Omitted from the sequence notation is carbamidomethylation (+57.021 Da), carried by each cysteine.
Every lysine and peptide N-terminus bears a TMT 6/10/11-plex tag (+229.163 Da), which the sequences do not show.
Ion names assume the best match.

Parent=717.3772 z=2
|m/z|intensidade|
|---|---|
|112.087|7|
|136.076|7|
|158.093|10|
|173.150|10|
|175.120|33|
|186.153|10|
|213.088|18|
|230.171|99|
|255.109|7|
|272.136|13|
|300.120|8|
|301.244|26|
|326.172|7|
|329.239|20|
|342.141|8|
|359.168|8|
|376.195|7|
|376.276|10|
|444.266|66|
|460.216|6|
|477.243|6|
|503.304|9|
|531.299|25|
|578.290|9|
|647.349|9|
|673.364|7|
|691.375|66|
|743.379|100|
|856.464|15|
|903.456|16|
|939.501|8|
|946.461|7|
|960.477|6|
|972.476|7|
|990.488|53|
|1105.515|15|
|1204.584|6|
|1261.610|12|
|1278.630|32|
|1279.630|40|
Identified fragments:
m/z 175.120: y1
m/z 376.195: y3
m/z 477.243: y4
m/z 578.290: y5
m/z 691.375: y6
m/z 903.456: y8
m/z 990.488: y9
m/z 1105.515: y10
m/z 329.239: b1
m/z 444.266: b2
m/z 531.299: b3
m/z 743.379: b5
m/z 856.464: b6
m/z 158.093: y1-NH3
m/z 272.136: y2-NH3
m/z 359.168: y3-NH3
m/z 460.216: y4-NH3
m/z 673.364: y6-H2O
m/z 972.476: y9-H2O
m/z 939.501: b7-H2O
m/z 301.244: a1
m/z 503.304: a3
m/z 213.088: internal-PN[Deamidated]
m/z 300.120: internal-DSP
m/z 326.172: internal-PN[Deamidated]I
m/z 112.087: imm(R-NH3)
m/z 230.171: cleaved tag
Call: VDSPN[Deamidated]ITTSNR - almost certain
Modified residues: deamidation on N5; Calculated mass: 1432.7361 Da; Precursor mass error: +2.6 ppm; Intensity explained: 80%; Protein match: Adipolin (C1qtnf12, Q8R2Z0); Location: 35-45; Species: Mus musculus; Precursor neutral mass: 1432.740 Da

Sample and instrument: The sample derives from Mus musculus. The study examines signaling changes underlying beta-cell dysfunction in obese diabetic db/db mice and their recovery toward a normal phenotype when moved from a hyperglycemic to a euglycemic environment. Pancreatic islets from db/db and wild-type mice were profiled by TMT-based quantitative phosphoproteomics and sialylated N-glycopeptide proteomics.